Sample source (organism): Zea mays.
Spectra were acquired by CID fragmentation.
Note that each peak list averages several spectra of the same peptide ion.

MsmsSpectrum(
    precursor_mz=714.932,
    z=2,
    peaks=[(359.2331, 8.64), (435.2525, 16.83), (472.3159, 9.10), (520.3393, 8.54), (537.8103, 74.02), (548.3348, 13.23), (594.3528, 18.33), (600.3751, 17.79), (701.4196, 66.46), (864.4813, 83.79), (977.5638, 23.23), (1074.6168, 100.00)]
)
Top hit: QLLPLYTQIAIR
Est. probability: 0.99
Formula: C67H113N17O17
Calculated mass: 1427.8500 Da
Intensity explained: 98%
Fragment annotation:
1074.62	y9
864.48	y7
537.81	y9 2+
701.42	y6
977.56	y8
594.35	y10 2+
600.38	y5
435.25	b4-NH3
548.33	b5-NH3
472.32	y4
359.23	y3